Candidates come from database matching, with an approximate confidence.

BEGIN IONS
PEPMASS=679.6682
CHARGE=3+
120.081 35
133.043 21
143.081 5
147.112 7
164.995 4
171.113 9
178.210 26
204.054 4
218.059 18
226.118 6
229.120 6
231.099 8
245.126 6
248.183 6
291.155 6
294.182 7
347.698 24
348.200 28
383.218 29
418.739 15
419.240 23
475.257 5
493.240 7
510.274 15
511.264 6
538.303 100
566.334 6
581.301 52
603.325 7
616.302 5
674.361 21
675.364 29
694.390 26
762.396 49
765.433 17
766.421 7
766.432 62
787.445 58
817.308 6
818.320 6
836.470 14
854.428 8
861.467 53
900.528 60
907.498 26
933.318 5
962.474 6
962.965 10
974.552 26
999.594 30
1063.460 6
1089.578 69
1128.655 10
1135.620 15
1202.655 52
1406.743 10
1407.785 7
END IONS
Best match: LGC(+57.02)GENGFLDIVSHPFFK
Confidence: very high, 99%
Runners-up: -
Molecular formula: C94H137N23O26S
Precursor mass error: +0.1 ppm
Bond coverage: 12 of 17
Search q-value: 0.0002
Measured neutral mass: 2035.983 Da
Order not fixed by the main ion series: C3-N6, G7-F8, P15-F16
Peak annotations:
120.081  F immonium
133.043  C(cam) immonium
147.112  y1
171.113  b2
294.182  y2
538.303  y4
675.364  y5
762.396  y6
818.320  b8-NH3
861.467  y7
962.474  y17²⁺
974.552  y8
1063.460  b10
1089.578  y9
1202.655  y10
1406.743  y12

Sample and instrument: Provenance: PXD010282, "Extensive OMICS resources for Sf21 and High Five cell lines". Species listed for the study: Spodoptera frugiperda and Trichoplusia ni. Sample conditions: strain: High Five; material: cells; extract: tryptic peptides, high pH reversed-phase prefractionated; method: MaxQuant Andromeda peak list, HCD FTMS. Digested with trypsin. Multiply charged fragments may be listed at their singly charged m/z, since the data were charge-deconvoluted.